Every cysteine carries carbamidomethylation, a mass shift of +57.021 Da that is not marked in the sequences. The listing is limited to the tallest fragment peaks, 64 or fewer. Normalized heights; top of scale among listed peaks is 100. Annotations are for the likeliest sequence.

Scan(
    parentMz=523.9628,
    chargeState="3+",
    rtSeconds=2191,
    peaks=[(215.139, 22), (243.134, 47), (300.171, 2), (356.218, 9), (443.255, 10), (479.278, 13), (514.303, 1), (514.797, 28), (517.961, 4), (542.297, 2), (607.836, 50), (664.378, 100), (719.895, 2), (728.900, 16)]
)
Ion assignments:
mz,ion
479.278,y9²⁺
514.797,y10²⁺ +A
607.836,y11²⁺ +W
664.378,y12²⁺ +L
443.255,y12³⁺
728.900,y13²⁺ +E
243.134,b2 +LE
356.218,b3 +L
542.297,b4 +W
719.895,y13-H2O²⁺
215.139,a2
514.303,a4
517.961,precursor-H2O³⁺
300.171,int(LW)
Peptide call: LELWAPARQGSLTK
Certainty: 90%
Other contenders: none
Molecular formula: C71H116N20O20
Monoisotopic mass: 1568.8675 Da
Error: -0.6 ppm
Intensity explained: 100%
Cleavages seen: 5 of 13
Measured neutral mass: 1568.867 Da

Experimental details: Experimental condition: run type: standard. The fragments were produced by HCD. No biological sample was used; the peptides were synthesised.